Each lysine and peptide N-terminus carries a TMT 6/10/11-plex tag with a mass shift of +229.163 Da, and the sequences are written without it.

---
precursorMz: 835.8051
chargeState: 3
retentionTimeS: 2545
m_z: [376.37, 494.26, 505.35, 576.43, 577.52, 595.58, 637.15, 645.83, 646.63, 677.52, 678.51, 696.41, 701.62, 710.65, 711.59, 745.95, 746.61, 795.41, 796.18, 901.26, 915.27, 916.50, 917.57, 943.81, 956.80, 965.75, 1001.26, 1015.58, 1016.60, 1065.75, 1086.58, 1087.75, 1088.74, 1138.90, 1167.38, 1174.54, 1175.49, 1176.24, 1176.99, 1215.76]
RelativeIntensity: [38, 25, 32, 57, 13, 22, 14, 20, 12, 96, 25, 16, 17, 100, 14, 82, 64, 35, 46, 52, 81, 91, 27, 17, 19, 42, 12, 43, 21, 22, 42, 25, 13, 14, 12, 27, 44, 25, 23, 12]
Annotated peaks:
376.37,y1
505.35,y2
576.43,y3
677.52,y4
916.50,y7
1015.58,y8
1086.58,y9
1215.76,y10
494.26,b5^2
595.58,b7^2
645.83,b8^2
710.65,b9^2
745.95,b10^2
795.41,b11^2
915.27,b14^2
965.75,b15^2
1001.26,b16^2
1065.75,b17^2
701.62,b9-H2O^2
956.80,b15-H2O^2
577.52,y3 13C
678.51,y4 13C
917.57,y7 13C
1016.60,y8 13C
1087.75,y9 13C
ID: TLKGETTTEAVD[-18.0106]AATAEK
Certainty: 85%
Modified residues: dehydration on D12; Calculated monoisotopic mass: 2504.3942 Da; Intensity explained: 72%; Bonds covered: 10 of 17; Protein: Immunoglobulin G-binding protein G (spg, P06654); Taxon: Streptococcus sp.; Residues the ladder does not order: T1-E5, D12-A14

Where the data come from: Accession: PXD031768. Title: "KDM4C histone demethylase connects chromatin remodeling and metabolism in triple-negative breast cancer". The material is from Homo sapiens. Recorded for this sample: extract: KDM4C chromatin immunoprecipitation (RIME). For digestion, trypsin was used. Acquired on LTQ Orbitrap Velos with CID. Fragment m/z values are accurate only to about 0.5.